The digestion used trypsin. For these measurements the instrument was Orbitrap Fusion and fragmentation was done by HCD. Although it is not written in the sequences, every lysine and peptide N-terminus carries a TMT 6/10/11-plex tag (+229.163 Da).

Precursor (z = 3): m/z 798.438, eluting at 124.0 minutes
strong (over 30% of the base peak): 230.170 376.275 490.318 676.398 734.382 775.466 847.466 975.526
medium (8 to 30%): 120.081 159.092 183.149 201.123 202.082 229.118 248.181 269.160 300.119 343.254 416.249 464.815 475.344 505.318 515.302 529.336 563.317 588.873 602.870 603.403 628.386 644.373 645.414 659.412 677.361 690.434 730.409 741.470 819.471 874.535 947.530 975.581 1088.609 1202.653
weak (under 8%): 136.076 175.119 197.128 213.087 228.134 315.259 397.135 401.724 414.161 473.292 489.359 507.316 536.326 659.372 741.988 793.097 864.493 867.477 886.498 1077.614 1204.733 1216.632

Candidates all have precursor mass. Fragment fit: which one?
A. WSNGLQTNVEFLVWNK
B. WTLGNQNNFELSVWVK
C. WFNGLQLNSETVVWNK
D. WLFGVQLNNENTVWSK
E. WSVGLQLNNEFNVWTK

WFNGLQLNSETVVWNK (C).

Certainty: very high, 99%
Fragment matches: imm(F) at 120.081, imm(W) at 159.092, int TV at 201.123, int NS at 202.082, int LN at 228.134, cleaved tag at 230.170, y1 at 376.275, b1 at 416.249, y2-NH3 at 473.292, y2 at 490.318, b2 at 563.317, y3-NH3 at 659.372, y3 at 676.398, b3 at 677.361, b4 at 734.382, y4 at 775.466, a5 at 819.471, b5 at 847.466, y5 at 874.535, a6 at 947.530, b6 at 975.526, y6 at 975.581, b7 at 1088.609, b8 at 1202.653